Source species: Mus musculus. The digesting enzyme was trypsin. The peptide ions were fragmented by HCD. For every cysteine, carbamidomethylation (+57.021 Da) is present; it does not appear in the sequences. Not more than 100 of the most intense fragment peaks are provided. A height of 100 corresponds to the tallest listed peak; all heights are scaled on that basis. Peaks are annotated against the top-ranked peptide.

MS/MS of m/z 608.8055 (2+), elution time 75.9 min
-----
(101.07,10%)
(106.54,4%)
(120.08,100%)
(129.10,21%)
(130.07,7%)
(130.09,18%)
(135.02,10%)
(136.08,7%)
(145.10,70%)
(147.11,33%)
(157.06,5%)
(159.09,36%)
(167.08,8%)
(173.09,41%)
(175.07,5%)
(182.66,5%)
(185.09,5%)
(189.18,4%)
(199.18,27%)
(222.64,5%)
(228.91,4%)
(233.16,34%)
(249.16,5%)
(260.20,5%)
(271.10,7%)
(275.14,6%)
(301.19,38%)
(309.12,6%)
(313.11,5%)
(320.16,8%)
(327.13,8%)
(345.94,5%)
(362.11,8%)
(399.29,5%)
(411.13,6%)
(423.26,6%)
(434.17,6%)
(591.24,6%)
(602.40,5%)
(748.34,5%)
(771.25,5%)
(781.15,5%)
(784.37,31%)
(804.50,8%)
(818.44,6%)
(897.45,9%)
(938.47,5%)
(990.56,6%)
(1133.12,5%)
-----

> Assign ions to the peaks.
147.11 (y(1)); 260.20 (y(2)); 423.26 (y(3)); 784.37 (y(6)); 897.45 (y(7)); 173.09 (b(2)); 320.16 (b(3)); 129.10 (y(1)-H2O); 130.09 (y(1)-NH3); 145.10 (a(2)); 362.11 (internal-NSC); 411.13 (internal-SCY); 120.08 (immonium F); 136.08 (immonium Y)

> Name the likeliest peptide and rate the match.
TAFINSCYIK
Confidence: almost certain

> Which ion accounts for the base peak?
What appears at m/z 120.08 is immonium F, namely the immonium ion of phenylalanine.